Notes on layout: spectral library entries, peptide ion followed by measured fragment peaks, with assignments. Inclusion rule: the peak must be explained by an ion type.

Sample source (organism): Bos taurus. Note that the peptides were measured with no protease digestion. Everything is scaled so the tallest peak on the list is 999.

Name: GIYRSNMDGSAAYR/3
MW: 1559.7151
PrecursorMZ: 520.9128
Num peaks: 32
104.053 34 Imm-M
136.075 63 Imm-Y
143.117 263 a2
171.112 38 b2
175.118 38 y1
303.652 14 y6-H2O++
321.155 21 y2-NH3
338.181 44 y2
409.218 142 y3
480.255 189 y4
490.277 18 b4
567.286 83 y5
606.299 13 y6-H2O
624.308 340 y6
663.353 22 a6
674.328 12 b6-NH3
691.350 194 b6
721.326 48 y7-H2O
739.334 259 y7
794.395 29 a7
822.391 43 b7
870.375 16 y8
937.417 62 b8
994.435 52 b9
1053.447 18 y10-H2O
1063.454 27 b10-H2O
1071.451 19 y10
1081.469 13 b10
1209.529 17 y11-H2O
1227.548 56 y11
1372.601 397 y12-H2O
1390.612 999 y12
Confidence: firm, 99%

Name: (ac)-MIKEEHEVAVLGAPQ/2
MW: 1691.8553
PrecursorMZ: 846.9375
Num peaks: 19
110.071 19 Imm-H
147.076 68 y1
227.102 17 y2-NH3
244.128 999 y2
315.165 37 y3
372.186 22 y4
485.270 35 y5
519.747 13 b8++
689.850 15 b12++
810.378 23 b6
939.416 30 b7
1038.486 81 b8
1109.527 224 b9
1208.594 230 b10
1321.675 182 b11
1378.693 104 b12
1379.697 115 b12 isotope
1421.743 64 a13
1449.735 751 b13
Confidence: good, 95%

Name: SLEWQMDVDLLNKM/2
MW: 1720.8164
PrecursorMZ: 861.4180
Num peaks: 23
101.070 52 Imm-Q
102.054 95 Imm-E
159.091 471 Imm-W
173.128 772 a2
201.123 646 b2
243.144 223 internal NK
278.153 175 y2
288.133 158 internal EW-CO
298.117 255 internal EW-H2O
315.144 125 internal WQ
316.127 140 internal EW
330.164 508 b3
392.195 366 y3
488.248 117 y4-NH3
505.279 233 y4
516.243 199 b4
733.389 213 y6
832.461 210 y7
947.485 361 y8
1078.528 999 y9
1189.558 274 y10-NH3
1206.587 668 y10
1392.657 924 y11
Confidence: firm, 99%

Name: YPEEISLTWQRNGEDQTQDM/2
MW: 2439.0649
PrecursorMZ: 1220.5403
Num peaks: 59
136.075 21 Imm-Y
150.057 12 y1
227.102 35 internal PE
230.112 27 internal QT
233.127 31 a2
244.092 12 internal DQ
261.122 40 b2
345.139 19 internal DQT
356.143 127 internal PEE
375.132 23 y3-H2O
390.164 50 b3
393.143 27 y3
469.227 78 internal PEEI
491.212 17 a4
494.190 37 y4
501.197 11 b4-H2O
519.206 142 b4
556.259 27 internal PEEIS
604.294 90 a5
622.247 22 y5
632.290 101 b5
701.314 33 b6-H2O
719.321 43 b6
804.410 20 a7
814.393 23 b7-H2O
832.404 32 b7
915.438 31 b8-H2O
933.452 15 b8
1037.379 14 y9
1088.500 15 b18++
1137.499 25 b19-NH3++
1138.008 46 b19-NH3++ isotope
1193.480 119 y10
1211.528 36 p-H2O++
1247.587 16 b10
1304.516 30 y11-NH3
1321.534 98 y11
1403.682 51 b11
1490.599 15 y12-NH3
1507.617 205 y12
1517.731 46 b12
1574.754 20 b13
1590.641 30 y13-H2O
1608.661 279 y13
1703.787 66 b14
1721.756 106 y14
1790.774 15 y15-H2O
1791.763 20 y15-NH3
1808.778 358 y15
1818.825 147 b15
1921.865 56 y16
1946.871 119 b16
2029.909 44 b17-H2O
2047.928 51 b17
2157.969 45 b18-H2O
2175.992 78 b18
2258.982 37 y19-H2O
2291.009 279 b19
2440.060 999 p
Confidence: firm, 99%

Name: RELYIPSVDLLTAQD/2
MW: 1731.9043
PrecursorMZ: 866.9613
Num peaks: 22
101.071 180 Imm-Q
136.075 335 Imm-Y
244.092 137 y2-H2O
245.076 127 y2-NH3
262.102 197 y2
301.150 60 internal TAQ
316.112 60 y3-NH3
399.185 120 internal PSVD
417.160 50 y4-NH3
434.187 76 y4
537.283 93 b9++
562.297 53 b4
647.386 116 a5
675.381 999 b5
859.463 73 b7
958.529 162 b8
1058.531 175 y10
1073.562 548 b9
1186.645 707 b10
1299.730 392 b11
1400.771 387 b12
1471.811 466 b13
Confidence: firm, 99%